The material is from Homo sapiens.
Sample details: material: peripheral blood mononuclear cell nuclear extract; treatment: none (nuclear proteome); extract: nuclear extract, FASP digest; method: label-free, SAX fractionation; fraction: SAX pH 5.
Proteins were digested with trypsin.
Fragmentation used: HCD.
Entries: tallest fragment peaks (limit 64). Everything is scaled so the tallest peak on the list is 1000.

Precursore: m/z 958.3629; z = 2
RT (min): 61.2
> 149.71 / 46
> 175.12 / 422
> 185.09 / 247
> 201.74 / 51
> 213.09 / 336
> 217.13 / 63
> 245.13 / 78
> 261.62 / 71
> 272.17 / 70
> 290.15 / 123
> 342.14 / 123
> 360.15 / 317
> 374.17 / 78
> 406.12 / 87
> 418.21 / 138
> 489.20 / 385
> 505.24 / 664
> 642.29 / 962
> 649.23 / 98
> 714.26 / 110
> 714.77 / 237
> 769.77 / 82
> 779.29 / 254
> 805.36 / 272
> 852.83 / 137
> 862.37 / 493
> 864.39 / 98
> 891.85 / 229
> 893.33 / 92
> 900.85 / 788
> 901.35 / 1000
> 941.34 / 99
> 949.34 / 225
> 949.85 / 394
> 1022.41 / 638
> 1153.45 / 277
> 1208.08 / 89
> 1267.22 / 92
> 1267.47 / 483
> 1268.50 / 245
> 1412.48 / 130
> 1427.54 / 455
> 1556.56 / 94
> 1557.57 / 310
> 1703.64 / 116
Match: DPFEC[Carbamidomethyl]NMC[Carbamidomethyl]GYHSQDR (almost certain)
PTMs: carbamidomethylation on C5 and carbamidomethylation on C8 | Calculated mass: 1914.7084 Da | Mass error: +1.5 ppm | Matched intensity: 74% | Bond coverage: 14 of 14 | Precursor neutral mass: 1914.711 Da
Annotation: 175.12 -> y1 +R | 290.15 -> y2 +D | 418.21 -> y3 +Q | 505.24 -> y4 +S | 642.29 -> y5 +H | 805.36 -> y6 +Y | 862.37 -> y7 +G | 1022.41 -> y8 +C[Carbamidomethyl] | 1153.45 -> y9 +M | 714.26 -> y11 2+ +C[Carbamidomethyl]N | 1556.56 -> y12 +E | 1703.64 -> y13 +F | 900.85 -> y14 2+ +P | 213.09 -> b2 +DP | 360.15 -> b3 +F | 489.20 -> b4 +E | 649.23 -> b5 +C[Carbamidomethyl] | 891.85 -> y14-H2O 2+ | 342.14 -> b3-H2O | 185.09 -> a2 | 949.85 -> parent-NH3 2+ | 217.13 -> int PF-CO | 245.13 -> int PF | 374.17 -> int PFE | 406.12 -> int C[Carbamidomethyl]NM | 779.29 -> int PFEC[Carbamidomethyl]NM | 901.35 -> y14 2+ isotope